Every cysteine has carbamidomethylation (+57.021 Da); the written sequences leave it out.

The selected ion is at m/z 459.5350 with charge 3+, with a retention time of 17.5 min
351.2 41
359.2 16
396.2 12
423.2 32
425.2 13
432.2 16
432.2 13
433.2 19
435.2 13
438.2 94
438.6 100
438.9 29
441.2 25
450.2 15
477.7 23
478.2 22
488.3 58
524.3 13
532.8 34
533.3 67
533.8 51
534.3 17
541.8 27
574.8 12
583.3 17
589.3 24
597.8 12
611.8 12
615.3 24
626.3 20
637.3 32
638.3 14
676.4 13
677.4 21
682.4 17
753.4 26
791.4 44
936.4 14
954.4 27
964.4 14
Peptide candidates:
  M(ox)FQYDSTHGKF | 99%
Explained intensity: 31%
Bond coverage: 8 of 10
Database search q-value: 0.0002
Protein match: Glyceraldehyde-3-phosphate dehydrogenase (GAPDH, P04406)
Position in protein: 46-56
Residues the ladder does not order: G9-F11
Fragment assignments: 351.2 (y3); 488.3 (y4); 589.3 (y5); 676.4 (y6); 791.4 (y7); 396.2 (y7^2); 954.4 (y8); 477.7 (y8^2); 541.8 (y9^2); 615.3 (y10^2); 423.2 (b3); 936.4 (y8-H2O)

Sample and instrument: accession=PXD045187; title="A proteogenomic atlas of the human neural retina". Sample: Homo sapiens. The sample: material: neural retina; clinical group: healthy (no visual impairment). Peptides were generated by digestion with chymotrypsin. MS/MS acquired on timsTOF Pro 2. Fragments were measured at unit resolution, so match them within 0.5 m/z.